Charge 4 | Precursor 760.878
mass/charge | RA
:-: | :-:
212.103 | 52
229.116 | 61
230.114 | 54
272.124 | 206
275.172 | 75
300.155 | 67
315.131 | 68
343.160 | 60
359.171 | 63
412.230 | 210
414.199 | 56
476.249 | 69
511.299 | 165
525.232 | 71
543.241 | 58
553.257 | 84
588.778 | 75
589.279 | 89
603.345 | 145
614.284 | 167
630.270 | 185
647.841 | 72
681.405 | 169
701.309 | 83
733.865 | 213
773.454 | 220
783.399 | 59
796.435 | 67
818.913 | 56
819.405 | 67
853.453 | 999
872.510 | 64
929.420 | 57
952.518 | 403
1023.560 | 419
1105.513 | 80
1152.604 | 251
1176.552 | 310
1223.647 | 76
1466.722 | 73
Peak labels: 853.453 -> y9, 1023.560 -> y11, 952.518 -> y10, 1176.552 -> b12, 1152.604 -> y12, 733.865 -> y16(2+), 412.230 -> y4, 272.124 -> internal VGD, 681.405 -> y7, 511.299 -> y5, 589.279 -> b12(2+) isotope, 553.257 -> b11(2+), 1105.513 -> b11, 1223.647 -> y13, 588.778 -> b12(2+), 275.172 -> y3, 1466.722 -> y16, 647.841 -> y14(2+), 476.249 -> b5, 315.131 -> internal GDAA, 300.155 -> internal AVE, 796.435 -> y8, 359.171 -> b4-18, 229.116 -> internal VE, 343.160 -> internal AVGD, 783.399 -> y17(2+), 818.913 -> y18(2+), 230.114 -> b3, 212.103 -> b3-18
First choice: AASFVADKAEDAVEAVGDAAEAVGDAVVHGAK, probability 99%
Elemental formula: C130H206N36O48; Matched intensity: 80%; Bond coverage: 18 of 31; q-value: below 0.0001; Observed mass: 3039.483 Da

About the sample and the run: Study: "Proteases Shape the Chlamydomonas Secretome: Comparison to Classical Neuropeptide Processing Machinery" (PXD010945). The biological source of the sample is Chlamydomonas reinhardtii. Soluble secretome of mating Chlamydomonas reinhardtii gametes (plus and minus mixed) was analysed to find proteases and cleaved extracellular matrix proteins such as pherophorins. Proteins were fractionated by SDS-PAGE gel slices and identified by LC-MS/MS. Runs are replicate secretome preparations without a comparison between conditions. Recorded for this sample: material: soluble secretome of mating gametes; extract: SDS-PAGE gel slice, tryptic digest. Digestion was done with trypsin. MS instrument: Orbitrap Fusion.